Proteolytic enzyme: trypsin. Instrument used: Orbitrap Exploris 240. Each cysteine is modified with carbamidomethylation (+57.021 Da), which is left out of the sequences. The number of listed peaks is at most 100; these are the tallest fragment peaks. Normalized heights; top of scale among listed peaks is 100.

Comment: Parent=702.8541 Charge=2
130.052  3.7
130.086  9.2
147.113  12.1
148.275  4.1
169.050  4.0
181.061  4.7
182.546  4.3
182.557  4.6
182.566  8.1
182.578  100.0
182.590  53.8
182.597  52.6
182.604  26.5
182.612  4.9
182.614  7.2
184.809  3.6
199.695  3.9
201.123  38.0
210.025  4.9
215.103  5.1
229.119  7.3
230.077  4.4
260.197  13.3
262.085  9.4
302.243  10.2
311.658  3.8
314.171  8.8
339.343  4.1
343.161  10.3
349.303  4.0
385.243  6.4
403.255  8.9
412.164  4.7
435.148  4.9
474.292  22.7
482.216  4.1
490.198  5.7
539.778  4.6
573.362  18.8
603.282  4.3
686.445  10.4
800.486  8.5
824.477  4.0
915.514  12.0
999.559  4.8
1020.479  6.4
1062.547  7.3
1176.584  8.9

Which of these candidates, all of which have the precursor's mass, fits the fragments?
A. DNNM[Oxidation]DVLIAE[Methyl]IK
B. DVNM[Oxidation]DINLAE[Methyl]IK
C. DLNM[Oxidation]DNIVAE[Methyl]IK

Select C (DLNM[Oxidation]DNIVAE[Methyl]IK).

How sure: 0.90
Annotation:
y1	147.113
y2	260.197
y3	403.255
y4	474.292
y5	573.362
y6	686.445
y7	800.486
y8	915.514
y9	1062.547
y10	1176.584
b2	229.119
b3	343.161
b4	490.198
y1-NH3	130.086
y3-H2O	385.243
a2	201.123
int. VAE[Methyl]	314.171